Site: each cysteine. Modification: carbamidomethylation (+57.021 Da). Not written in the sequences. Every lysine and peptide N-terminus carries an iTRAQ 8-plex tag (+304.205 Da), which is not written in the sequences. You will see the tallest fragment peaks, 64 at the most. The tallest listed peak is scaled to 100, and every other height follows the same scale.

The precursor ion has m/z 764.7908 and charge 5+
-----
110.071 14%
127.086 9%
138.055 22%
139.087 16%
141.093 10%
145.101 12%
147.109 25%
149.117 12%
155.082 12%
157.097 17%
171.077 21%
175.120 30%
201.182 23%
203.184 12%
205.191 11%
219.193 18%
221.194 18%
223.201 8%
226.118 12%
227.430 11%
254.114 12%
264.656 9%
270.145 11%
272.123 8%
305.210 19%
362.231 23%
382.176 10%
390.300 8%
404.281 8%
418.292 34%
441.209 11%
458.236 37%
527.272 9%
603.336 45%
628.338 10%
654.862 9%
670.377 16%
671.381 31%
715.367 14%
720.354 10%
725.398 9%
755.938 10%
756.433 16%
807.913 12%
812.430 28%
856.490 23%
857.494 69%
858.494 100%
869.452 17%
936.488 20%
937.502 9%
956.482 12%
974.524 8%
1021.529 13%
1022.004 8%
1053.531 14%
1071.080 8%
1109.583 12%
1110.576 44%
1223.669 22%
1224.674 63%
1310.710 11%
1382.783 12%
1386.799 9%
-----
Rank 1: GPSGPP(+15.99)GPDGNKGEP(+15.99)GVVGAP(+15.99)GTAGPSGPSGLPGER 35%
Peak labels: 175.120 -> y1 | 226.118 -> internal AGP | 254.114 -> internal P(+15.99)GT-H2O | 270.145 -> internal P(+15.99)GV | 272.123 -> internal P(+15.99)GT | 305.210 -> whole tag | 362.231 -> b1 | 441.209 -> y4-NH3 | 458.236 -> y4 | 527.272 -> y11++ | 603.336 -> b4 | 628.338 -> y6 | 715.367 -> y7 | 812.430 -> y8 | 869.452 -> y9 | 936.488 -> b14++ | 956.482 -> y10 | 1021.529 -> b16++ | 1053.531 -> y11

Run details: The sample under study is from Capra hircus. Sample conditions: strain: Anhui white goat; material: ovary; itraq mix: prepubertal and pubertal ovaries. Protease: trypsin. Data were collected on Q Exactive HF.